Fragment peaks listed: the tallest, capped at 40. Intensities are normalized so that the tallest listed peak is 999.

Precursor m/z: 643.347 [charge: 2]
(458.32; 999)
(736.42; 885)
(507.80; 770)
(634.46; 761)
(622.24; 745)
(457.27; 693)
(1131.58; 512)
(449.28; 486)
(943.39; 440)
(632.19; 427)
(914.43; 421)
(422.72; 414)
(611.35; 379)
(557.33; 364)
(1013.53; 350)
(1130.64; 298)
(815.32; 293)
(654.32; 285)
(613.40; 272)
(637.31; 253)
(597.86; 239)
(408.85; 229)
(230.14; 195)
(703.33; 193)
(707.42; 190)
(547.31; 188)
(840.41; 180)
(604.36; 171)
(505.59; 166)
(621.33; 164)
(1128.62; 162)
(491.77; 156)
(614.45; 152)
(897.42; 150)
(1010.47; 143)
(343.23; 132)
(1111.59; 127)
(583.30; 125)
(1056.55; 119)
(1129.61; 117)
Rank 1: (tmt)-LC(cam)EAHGITR - confident, 99%
Calculated monoisotopic mass: 1284.6811 Da
Share of listed intensity explained: 29%
Bonds covered: 7 of 8
Order taken from the database: C2-E3
Fragment assignments:
583.30 → y5
654.32 → y6 +A
943.39 → y8 +C(cam)E
343.23 → b1 +(tmt)-L
632.19 → b3 +C(cam)E
703.33 → b4 +A
840.41 → b5 +H
897.42 → b6 +G
449.28 → b6^2+
1010.47 → b7 +I
1111.59 → b8 +T
637.31 → y6-NH3
604.36 → a3
634.46 → precursor-H2O^2+

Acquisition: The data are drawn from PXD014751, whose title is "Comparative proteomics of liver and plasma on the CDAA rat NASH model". The sample derives from Rattus norvegicus. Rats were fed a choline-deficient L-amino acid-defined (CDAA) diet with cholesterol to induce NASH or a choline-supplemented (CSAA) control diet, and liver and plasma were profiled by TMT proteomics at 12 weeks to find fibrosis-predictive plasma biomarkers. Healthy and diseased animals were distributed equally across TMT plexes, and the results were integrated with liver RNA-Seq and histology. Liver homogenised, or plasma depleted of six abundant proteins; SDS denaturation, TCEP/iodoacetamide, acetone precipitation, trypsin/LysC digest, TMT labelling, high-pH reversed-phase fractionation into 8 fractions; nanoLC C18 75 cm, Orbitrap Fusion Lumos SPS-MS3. Sample conditions: strain: Han Wistar (RjHan:WI); time: 12 weeks on diet; diet: CDAA and CSAA animals mixed in one TMT plex. Proteolysis was carried out with trypsin. Recorded with CID fragmentation (instrument: Orbitrap Fusion Lumos). Expect fragment mass errors of up to 0.5 m/z.